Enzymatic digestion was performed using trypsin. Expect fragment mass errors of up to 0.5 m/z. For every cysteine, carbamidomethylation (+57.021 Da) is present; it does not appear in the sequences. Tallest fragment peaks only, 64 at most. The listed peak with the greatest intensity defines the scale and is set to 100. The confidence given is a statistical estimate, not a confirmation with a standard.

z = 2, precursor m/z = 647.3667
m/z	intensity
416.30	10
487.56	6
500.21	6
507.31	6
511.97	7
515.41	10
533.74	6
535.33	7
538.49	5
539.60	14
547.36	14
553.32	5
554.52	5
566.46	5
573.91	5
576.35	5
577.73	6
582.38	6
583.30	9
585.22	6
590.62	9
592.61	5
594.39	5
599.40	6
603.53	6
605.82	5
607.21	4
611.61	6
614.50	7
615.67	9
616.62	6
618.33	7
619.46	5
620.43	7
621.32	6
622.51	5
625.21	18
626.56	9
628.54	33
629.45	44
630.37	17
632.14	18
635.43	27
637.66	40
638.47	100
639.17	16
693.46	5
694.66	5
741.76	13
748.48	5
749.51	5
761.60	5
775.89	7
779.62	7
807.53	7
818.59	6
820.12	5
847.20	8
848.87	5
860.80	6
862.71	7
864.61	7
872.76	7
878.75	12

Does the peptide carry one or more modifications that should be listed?
No, none to report.

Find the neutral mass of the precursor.
In daltons, 1292.719, from (m/z − 1.00728) × 2.

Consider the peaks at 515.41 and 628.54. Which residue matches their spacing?
The spacing of 113.13 matches leucine or isoleucine (L/I), whose residue mass is 113.08.

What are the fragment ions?
y5 (515.41), y6 +L (628.54), y7 +L (741.76), y8 +H (878.75), y11 2+ +AGS (547.36), y12 2+ +A (583.30), b6 (553.32), b8 +LL (779.62), b6-H2O (535.33), b8-H2O (761.60), b5 or y4 (416.30), precursor-H2O 2+ (638.47)

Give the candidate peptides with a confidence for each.
EAAGSHLLVALGR
P(correct): 99%
Could also be: n/a